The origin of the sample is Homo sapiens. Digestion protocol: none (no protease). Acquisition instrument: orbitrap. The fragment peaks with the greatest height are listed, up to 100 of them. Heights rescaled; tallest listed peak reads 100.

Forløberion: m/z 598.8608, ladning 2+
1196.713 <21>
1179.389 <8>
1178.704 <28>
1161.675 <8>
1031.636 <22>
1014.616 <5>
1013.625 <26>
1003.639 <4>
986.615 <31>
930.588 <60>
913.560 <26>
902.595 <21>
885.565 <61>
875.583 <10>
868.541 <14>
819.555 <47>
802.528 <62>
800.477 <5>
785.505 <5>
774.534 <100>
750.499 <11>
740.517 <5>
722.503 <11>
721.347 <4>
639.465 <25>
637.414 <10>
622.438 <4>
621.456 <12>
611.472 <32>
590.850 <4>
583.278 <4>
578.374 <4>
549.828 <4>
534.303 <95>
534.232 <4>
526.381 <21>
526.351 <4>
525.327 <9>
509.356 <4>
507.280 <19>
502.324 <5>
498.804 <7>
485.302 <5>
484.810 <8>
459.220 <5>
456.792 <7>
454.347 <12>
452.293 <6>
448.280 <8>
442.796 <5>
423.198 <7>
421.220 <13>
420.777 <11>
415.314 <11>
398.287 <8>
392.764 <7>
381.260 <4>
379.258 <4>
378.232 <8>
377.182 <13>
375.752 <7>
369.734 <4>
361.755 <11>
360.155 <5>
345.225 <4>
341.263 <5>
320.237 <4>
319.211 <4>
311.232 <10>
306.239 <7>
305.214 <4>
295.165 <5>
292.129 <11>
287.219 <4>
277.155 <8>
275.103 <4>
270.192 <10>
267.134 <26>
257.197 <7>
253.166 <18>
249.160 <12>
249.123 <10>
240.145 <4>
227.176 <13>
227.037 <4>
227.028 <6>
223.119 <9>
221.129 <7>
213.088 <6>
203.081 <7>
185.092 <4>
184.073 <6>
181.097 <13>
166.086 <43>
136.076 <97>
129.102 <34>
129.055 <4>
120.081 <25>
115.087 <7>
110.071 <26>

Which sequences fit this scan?
* LRKKLYQTF	99%

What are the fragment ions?
y1 166.086
y2 267.134
b2 270.192
b3 398.287
b4 526.381
b5 639.465
b5(2+) 320.237
b6 802.528
b7 930.588
b8 1031.636
y2-H2O 249.123
y3-H2O 377.182
b2-NH3 253.166
b3-NH3 381.260
b4-NH3 509.356
b5-H2O 621.456
b5-NH3 622.438
b5-H2O(2+) 311.232
b6-NH3 785.505
b6-H2O(2+) 392.764
b7-NH3 913.560
b7-H2O(2+) 456.792
b8-H2O 1013.625
b8-NH3 1014.616
a5 611.472
a6 774.534
a7 902.595
a8 1003.639
precursor 1196.713
immonium F 120.081
immonium Y 136.076

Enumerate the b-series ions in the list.
b2, b3, b4, b5, b6, b7 and b8.

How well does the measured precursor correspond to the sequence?
Referenced to the computed m/z of 598.8611, the error is -0.6 ppm.

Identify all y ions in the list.
y1 and y2.

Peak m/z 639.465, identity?
m/z 639.465 is identified as b5, representing the first 5 residues (LRKKL), charge 1+.